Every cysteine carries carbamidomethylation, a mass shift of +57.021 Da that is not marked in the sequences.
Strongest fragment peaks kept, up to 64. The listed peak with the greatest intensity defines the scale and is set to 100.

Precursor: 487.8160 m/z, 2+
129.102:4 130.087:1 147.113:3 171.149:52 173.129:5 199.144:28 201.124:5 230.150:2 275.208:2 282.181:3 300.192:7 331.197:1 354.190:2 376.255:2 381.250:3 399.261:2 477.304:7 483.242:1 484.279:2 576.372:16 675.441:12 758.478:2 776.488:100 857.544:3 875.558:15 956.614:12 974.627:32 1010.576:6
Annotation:
- y1-H2O+, 129.102
- y1-NH3+, 130.087
- y1+, 147.113
- a2+, 171.149
- int VT-CO, 173.129
- b2+, 199.144
- int VT, 201.124
- y4-H2O++, 230.150
- y2+, 275.208
- b3-H2O+, 282.181
- b3+, 300.192
- int TTK, 331.197
- y3+, 376.255
- b4-H2O+, 381.250
- b4+, 399.261
- y4+, 477.304
- y5+, 576.372
- y6+, 675.441
- y7-H2O+, 758.478
- y7+, 776.488
- y8-H2O+, 857.544
- y8+, 875.558
- p+, 974.627
Proposed sequence: VVTVVTTKK
Confidence: very strong, 99%
Modified residues: none
Chemical formula: C44H83N11O13
Error: +0.3 ppm
Matched intensity: 93%
Backbone bonds with an ion: 8 of 8
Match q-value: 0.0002
Organism: Homo sapiens

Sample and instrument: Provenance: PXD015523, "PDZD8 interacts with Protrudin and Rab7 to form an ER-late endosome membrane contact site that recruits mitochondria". Derived from Homo sapiens. Conditions of this sample: strain: HCT116; material: cells; treatment: DSP crosslinking; extract: immunoprecipitation, on-bead tryptic digest. Digestion: trypsin. Acquisition instrument: Q Exactive Plus. Note that fragments of known charge are reported as if singly charged.